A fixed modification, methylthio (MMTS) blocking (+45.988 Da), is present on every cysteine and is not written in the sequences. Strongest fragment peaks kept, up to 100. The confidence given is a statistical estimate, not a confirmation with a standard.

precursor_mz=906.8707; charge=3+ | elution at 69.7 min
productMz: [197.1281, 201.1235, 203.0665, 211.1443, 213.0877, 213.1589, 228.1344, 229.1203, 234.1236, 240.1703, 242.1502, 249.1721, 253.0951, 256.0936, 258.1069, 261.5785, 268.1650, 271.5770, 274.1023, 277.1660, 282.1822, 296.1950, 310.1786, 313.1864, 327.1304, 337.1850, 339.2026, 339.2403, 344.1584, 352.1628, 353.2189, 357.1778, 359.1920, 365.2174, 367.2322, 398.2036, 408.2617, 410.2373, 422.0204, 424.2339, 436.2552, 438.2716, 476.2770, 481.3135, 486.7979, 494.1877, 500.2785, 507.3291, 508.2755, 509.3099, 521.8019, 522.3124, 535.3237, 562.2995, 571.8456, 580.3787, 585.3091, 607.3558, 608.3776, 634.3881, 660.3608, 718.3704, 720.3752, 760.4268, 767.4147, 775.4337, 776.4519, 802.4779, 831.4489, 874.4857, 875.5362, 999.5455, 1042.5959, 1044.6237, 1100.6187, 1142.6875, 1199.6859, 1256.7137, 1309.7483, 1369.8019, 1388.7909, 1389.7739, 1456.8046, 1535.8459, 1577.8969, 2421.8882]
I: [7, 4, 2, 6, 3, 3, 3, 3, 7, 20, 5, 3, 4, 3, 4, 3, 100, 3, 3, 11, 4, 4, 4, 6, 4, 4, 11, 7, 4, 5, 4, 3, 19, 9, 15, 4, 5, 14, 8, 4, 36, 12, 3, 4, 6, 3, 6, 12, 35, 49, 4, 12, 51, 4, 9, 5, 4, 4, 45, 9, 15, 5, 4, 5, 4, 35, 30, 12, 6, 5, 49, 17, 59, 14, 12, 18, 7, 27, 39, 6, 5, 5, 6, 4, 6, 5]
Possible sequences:
* VPVAAAVPAVPAVPAVPAVPAVPAVPTYK 99%
Calculated monoisotopic mass: 2717.5884 Da | Precursor mass error: +0.7 ppm | Intensity explained: 64% | Bonds covered: 15 of 28 | Source protein: Protein app1-like (LOC103511706, A0A1S3D6Q0) | Species: Diaphorina citri | Neutral mass: 2717.590 Da
Identified fragments: 268.17 (internal PVA); 1042.60 (y10); 535.32 (internal PAVPAV); 509.31 (b6); 875.54 (b10); 608.38 (b7); 1309.75 (y13); 436.26 (internal PAVPA); 508.28 (y4); 775.43 (y7); 776.45 (b9); 1142.69 (b13); 367.23 (b4); 660.36 (y6-H2O); 410.24 (internal PVAAA); 438.27 (b5); 339.20 (internal PVAA); 365.22 (internal PAVP); 197.13 (b2); 339.24 (a4); 313.19 (internal VAAA); 242.15 (internal VAA); 580.38 (a7); 481.31 (a6); 296.20 (b3); 310.18 (y2); 607.36 (y5); 521.80 (y10++)

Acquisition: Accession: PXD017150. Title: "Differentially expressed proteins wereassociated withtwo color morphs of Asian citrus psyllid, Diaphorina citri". Sample source (organism): Diaphorina citri. Protease used: trypsin. Analysis was carried out on Q Exactive.